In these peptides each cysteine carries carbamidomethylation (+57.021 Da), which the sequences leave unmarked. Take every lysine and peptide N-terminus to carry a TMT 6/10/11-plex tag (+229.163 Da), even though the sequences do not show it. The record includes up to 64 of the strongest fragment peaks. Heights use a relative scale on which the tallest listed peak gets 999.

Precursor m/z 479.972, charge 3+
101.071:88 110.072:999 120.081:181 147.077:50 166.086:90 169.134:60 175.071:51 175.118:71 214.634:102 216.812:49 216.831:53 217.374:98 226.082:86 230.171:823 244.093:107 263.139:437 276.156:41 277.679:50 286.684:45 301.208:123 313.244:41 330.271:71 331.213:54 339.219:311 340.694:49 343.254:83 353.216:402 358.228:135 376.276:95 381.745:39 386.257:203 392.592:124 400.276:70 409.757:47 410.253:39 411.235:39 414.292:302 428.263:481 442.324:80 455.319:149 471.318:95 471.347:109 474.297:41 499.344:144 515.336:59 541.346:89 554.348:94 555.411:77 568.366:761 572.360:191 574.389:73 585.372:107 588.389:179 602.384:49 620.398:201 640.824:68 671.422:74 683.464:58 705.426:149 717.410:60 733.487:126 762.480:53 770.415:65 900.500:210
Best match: ALPGHLKPF, 0.99
Chemical formula: C64[13C]8H114N14[15N]2O14; Theoretical neutral mass: 1436.8910 Da; Matched intensity: 55%; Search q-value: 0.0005; Protein's organism: Rattus norvegicus; Specificity: one end was not made by the enzyme
Assigned peaks:
110.07	imm(H)
230.17	cleaved tag
568.37	b4
263.14	y2
353.22	b5++
414.29	b2
620.40	y3
120.08	imm(F)
588.39	b7++
455.32	internal KP
705.43	b5
733.49	y4
301.21	b1
471.35	internal LK
166.09	y1
762.48	internal PGHLK
602.38	y3-H2O
409.76	b6++
474.30	precursor-NH3+++

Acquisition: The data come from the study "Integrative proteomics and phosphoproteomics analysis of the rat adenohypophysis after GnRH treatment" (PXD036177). Sample origin: Rattus norvegicus. Sample details: material: adenohypophysis; multiplexed conditions: negative control and GnRH (gonadorelin) treated. The protein sample was treated with trypsin for digestion. Instrument = Q Exactive HF; fragmentation = HCD.